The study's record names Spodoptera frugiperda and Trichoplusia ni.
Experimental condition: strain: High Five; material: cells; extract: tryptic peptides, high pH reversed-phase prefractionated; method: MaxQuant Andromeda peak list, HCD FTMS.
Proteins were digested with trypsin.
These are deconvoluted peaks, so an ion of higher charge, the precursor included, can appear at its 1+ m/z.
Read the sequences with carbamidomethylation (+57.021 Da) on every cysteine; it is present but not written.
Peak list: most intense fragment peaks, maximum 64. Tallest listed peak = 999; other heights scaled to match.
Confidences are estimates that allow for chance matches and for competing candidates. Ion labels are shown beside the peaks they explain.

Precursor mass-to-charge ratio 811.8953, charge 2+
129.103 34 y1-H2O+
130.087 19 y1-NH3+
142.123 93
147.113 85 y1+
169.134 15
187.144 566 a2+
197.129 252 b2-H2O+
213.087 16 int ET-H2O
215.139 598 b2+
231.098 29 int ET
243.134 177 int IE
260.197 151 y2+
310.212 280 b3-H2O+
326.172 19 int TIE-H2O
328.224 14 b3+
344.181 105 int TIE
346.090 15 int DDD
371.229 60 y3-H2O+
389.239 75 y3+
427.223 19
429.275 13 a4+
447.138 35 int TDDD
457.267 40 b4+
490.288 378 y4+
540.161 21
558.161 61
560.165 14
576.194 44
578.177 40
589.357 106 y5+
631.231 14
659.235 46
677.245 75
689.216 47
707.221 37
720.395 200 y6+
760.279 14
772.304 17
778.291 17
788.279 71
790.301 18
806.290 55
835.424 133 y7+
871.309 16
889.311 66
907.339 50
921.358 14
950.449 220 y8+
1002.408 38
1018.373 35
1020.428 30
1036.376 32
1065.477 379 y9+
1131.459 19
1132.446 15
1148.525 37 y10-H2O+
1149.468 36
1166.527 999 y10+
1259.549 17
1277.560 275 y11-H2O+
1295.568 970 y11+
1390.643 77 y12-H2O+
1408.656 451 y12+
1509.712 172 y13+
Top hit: ITIETDDDMVTEIK
Conf.: confident
Competing matches: none found
Modified residues: none | Elemental formula: C68H115N15O28S | Theoretical neutral mass: 1621.7757 Da | Explained intensity: 87% | Bonds covered: 13 of 13 | Source protein: Splicing factor 3B subunit 3 (LOC113496785, A0A7E5VUV2) | Organism: Trichoplusia ni | Neutral mass: 1621.776 Da | Order not shown by the fragments: none